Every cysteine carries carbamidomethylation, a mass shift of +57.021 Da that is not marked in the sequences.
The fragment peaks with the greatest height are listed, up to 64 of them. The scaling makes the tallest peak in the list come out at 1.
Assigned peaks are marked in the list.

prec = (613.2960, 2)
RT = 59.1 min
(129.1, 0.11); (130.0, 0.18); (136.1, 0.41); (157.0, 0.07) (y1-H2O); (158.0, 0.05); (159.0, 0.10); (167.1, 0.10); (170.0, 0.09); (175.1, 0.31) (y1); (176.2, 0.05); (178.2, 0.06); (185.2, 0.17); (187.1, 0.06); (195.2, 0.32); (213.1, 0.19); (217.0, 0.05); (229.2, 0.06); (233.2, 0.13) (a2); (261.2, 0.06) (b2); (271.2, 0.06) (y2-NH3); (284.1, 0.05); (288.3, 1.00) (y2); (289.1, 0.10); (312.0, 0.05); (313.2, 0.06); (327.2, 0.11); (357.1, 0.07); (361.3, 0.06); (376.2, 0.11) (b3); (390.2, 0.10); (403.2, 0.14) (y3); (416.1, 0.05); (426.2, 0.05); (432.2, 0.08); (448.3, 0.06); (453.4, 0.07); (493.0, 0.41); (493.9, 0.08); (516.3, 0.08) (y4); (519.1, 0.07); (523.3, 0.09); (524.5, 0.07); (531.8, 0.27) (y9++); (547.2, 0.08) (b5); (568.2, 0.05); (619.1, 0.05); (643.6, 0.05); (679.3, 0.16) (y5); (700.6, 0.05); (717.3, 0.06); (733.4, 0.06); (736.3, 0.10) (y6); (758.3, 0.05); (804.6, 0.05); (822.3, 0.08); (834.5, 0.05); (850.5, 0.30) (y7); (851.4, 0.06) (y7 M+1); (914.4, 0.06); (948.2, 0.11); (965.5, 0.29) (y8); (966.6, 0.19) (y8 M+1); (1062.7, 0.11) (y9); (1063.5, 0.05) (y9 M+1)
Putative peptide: YPDNGYLDLR - 99%
Mods: none
Chemical formula: C55H80N14O18
Calculated monoisotopic mass: 1224.5775 Da
Matched intensity: 45%
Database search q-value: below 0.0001
From protein: Aromatic amino acid aminotransferase (pat, A0R5X8)
Neutral mass: 1224.577 Da
Residues the ladder does not order: none

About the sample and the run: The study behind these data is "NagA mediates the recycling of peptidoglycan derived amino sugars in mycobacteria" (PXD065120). Species: Mycolicibacterium smegmatis. The sample: material: whole cells; medium: Middlebrook 7H9; time: mid-exponential phase (OD600 0.8); genotype: wild type. Protein cleavage by trypsin. The measurements were made on Orbitrap Fusion. Expect fragment mass errors of up to 0.5 m/z.